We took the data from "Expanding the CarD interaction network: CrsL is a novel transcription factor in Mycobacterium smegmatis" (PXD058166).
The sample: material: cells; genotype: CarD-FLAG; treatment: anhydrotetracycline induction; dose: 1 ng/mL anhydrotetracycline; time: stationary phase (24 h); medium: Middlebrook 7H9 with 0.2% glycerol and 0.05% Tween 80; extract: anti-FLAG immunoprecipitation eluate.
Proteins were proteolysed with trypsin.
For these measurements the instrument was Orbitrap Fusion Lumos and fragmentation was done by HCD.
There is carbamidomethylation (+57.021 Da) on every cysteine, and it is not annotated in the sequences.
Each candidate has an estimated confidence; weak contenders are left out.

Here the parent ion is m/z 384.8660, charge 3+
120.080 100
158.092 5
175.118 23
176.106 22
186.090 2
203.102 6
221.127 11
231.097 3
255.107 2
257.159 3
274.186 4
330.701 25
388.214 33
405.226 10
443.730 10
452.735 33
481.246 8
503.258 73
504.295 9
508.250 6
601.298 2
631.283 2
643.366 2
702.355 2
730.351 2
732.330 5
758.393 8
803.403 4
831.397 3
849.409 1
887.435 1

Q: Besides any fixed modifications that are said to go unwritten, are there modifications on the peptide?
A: No, none.

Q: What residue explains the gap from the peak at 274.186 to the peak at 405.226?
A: The gap comes to 131.040. The residue that fits is methionine (M), residue mass 131.040.

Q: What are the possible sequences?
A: FTEDRVMVR [99%]

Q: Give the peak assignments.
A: y1 (175.118); y2 (274.186); y3 (405.226); y4 (504.295); y5^2+ (330.701); y6^2+ (388.214); y7^2+ (452.735); y8^2+ (503.258); y1-17 (158.092); y2-17 (257.159); y5-17 (643.366); y6-17 (758.393); y7-17 (887.435); y7-18^2+ (443.730); b5-18 (631.283); b6-18 (730.351); a2 (221.127); int(TE-28) (203.102); int(TE) (231.097); imm(F) (120.080)

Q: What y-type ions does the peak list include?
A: y1, y2, y3, y4, y5, y6, y7 and y8.

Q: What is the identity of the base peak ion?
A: m/z: 120.080 | Ion: imm(F) | Description: the immonium ion of phenylalanine

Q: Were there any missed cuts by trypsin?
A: Cleavage was missed after R5, for a total of 1.

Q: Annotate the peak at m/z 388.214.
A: Identity of m/z 388.214: y6^2+ - the last 6 residues (DRVMVR), charge 2+.